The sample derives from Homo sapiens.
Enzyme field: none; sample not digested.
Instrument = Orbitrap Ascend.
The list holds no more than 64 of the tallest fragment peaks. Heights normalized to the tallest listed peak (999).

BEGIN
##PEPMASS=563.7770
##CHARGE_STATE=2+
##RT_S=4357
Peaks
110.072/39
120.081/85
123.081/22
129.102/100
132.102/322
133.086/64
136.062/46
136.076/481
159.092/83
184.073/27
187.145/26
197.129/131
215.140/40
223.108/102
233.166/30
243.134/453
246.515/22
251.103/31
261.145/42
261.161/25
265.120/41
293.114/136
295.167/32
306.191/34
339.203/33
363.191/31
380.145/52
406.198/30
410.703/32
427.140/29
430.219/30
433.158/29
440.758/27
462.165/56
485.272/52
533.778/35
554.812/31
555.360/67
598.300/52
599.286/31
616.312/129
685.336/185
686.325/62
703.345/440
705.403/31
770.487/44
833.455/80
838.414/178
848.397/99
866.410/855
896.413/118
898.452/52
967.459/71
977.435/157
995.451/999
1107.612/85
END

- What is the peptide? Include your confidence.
  KLNEMSYEL [near certain]

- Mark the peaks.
  132.102 y1
261.145 y2
485.272 b4
616.312 b5
703.345 b6
866.410 b7
995.451 b8
243.134 y2-H2O
406.198 y3-H2O
339.203 b3-NH3
598.300 b5-H2O
599.286 b5-NH3
685.336 b6-H2O
686.325 b6-NH3
848.397 b7-H2O
977.435 b8-H2O
838.414 a7
967.459 a8
223.108 internal SY-CO
251.103 internal SY
265.120 internal YE-CO
293.114 internal YE
380.145 internal SYE
462.165 internal NEMS
136.076 imm. Y

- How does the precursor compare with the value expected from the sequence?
  Error +1.6 ppm vs. calculated m/z 563.7761.